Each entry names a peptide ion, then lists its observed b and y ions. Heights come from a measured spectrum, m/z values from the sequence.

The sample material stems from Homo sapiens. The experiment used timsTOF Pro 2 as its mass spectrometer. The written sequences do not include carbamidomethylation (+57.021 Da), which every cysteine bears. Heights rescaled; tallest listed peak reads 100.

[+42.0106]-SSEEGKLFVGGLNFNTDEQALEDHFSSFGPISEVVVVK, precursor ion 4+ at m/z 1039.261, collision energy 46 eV
345.250  22 "y3"; 346.124  61 "b3"; 444.318  37 "y4"; 460.722  39 "b8(2+)"; 475.167  23 "b4"; 485.303  100 "y9(2+)"; 510.256  53 "b9(2+)"; 538.767  78 "b10(2+)"
567.277  24 "b11(2+)"; 623.819  64 "b12(2+)"; 660.284  51 "b6"; 672.429  59 "y6"; 680.841  23 "b13(2+)"; 754.375  56 "b14(2+)"; 759.461  34 "y7"; 773.368  11 "b7"
861.920  45 "b16(2+)"; 920.436  31 "b8"; 938.478  57 "y17(2+)"; 969.598  50 "y9"; 995.020  9 "y18(2+)"; 1019.504  24 "b9"; 1026.619  44 "y10"; 1030.539  20 "y19(2+)"
1076.526  32 "b10"; 1083.503  48 "b20(2+)"; 1094.568  43 "y20(2+)"; 1133.547  45 "b11"; 1159.089  41 "y21(2+)"; 1216.603  23 "y22(2+)"; 1246.631  20 "b12"; 1260.720  11 "y12"
1267.126  25 "y23(2+)"; 1324.148  39 "y24(2+)"; 1330.609  9 "b24(2+)"; 1360.674  54 "b13"; 1397.682  20 "y25(2+)"; 1447.659  29 "b26(2+)"; 1454.704  10 "y26(2+)"; 1494.820  22 "y14"
1698.289  29 "b31(2+)"

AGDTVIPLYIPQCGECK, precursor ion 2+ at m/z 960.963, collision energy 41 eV
307.143  26 "y2"; 345.140  24 "b4"; 444.209  83 "b5"; 493.208  21 "y4"; 557.293  60 "b6"; 653.238  6 "y5"; 654.346  33 "b7"; 767.430  19 "b8"
878.349  31 "y7"; 930.493  24 "b9"; 991.434  5 "y8"; 1043.577  38 "b10"; 1154.497  15 "y9"; 1267.581  15 "y10"; 1364.634  100 "y11"; 1477.718  23 "y12"

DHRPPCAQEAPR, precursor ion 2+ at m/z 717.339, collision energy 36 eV
343.209  24 "y3"; 409.194  100 "b3"; 831.378  13 "y7"; 1025.483  28 "y9"; 1091.469  13 "b9"

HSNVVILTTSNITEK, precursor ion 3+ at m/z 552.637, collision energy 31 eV
276.155  94 "y2"; 339.141  17 "b3"; 377.203  100 "y3"; 650.362  16 "b6"; 792.410  49 "y7"; 893.457  19 "y8"

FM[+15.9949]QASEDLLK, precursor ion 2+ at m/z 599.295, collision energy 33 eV
260.197  100 "y2"; 295.111  55 "b2"; 373.281  24 "y3"; 423.170  56 "b3"; 488.308  29 "y4"; 617.350  58 "y5"; 704.383  54 "y6"; 775.420  48 "y7"
825.308  61 "b7"; 903.478  46 "y8"; 1050.514  52 "y9"

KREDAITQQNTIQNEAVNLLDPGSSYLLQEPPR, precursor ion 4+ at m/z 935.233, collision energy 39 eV
313.666  63 "y5(2+)"; 369.224  77 "y3"; 498.267  59 "y4"; 535.783  24 "b9(2+)"; 592.805  91 "b10(2+)"; 600.310  50 "b5"; 626.326  54 "y5"; 643.328  11 "b11(2+)"
672.351  75 "y12(2+)"; 739.410  49 "y6"; 814.442  59 "b7"; 852.494  25 "y7"; 970.495  46 "b17(2+)"; 1015.557  24 "y8"; 1027.517  100 "b18(2+)"; 1084.059  79 "b19(2+)"
1140.601  15 "b20(2+)"; 1189.621  74 "y10"; 1198.114  80 "b21(2+)"; 1246.643  28 "y11"; 1275.151  52 "b23(2+)"; 1318.667  13 "b24(2+)"; 1343.695  42 "y12"; 1443.715  38 "b26(2+)"
1458.722  25 "y13"

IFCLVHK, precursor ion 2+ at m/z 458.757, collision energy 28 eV
261.160  38 "b2"; 284.172  100 "y2"; 383.240  24 "y3"; 421.190  14 "b3"; 496.324  23 "y4"; 656.355  40 "y5"; 803.423  37 "y6"

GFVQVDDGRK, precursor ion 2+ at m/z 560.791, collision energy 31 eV
304.166  45 "b3"; 360.235  46 "y3"; 432.224  13 "b4"; 475.262  100 "y4"; 590.289  48 "y5"; 689.358  75 "y6"; 817.416  13 "y7"; 916.485  45 "y8"